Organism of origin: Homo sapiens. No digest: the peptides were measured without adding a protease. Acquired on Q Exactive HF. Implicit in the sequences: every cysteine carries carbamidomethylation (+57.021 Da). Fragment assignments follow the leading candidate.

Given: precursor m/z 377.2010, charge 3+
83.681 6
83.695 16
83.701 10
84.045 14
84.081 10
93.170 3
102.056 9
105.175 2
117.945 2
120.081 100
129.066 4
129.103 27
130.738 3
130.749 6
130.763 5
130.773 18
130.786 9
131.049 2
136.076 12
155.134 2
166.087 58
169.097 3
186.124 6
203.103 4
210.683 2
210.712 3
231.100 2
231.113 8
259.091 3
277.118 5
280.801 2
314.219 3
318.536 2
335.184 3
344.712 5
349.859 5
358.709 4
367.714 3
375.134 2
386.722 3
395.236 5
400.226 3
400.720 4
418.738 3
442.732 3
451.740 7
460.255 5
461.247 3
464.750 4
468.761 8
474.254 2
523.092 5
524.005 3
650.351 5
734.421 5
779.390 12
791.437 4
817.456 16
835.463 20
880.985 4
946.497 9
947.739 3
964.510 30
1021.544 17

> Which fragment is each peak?
imm. E-H2O at 84.045, imm. K-NH3 at 84.081, imm. E at 102.056, imm. F at 120.081, imm. Y at 136.076, y1 at 166.087, b2-NH3 at 169.097, b2 at 186.124, int. ET-CO at 203.103, int. ET at 231.100, y2-H2O at 277.118, b3 at 314.219, b6-H2O++ at 358.709, b6++ at 367.714, b6 at 734.421, b7-H2O at 817.456, b7 at 835.463, b8-H2O at 946.497, b8 at 964.510

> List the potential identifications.
GKKKYETEF
ID confidence: very strong, 98%

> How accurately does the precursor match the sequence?
m/z (calc) = 377.2011; error = -0.3 ppm.

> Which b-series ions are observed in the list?
b2, b3, b6, b7 and b8.

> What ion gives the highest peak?
Peak at m/z 120.081, assigned imm. F: the immonium ion of phenylalanine.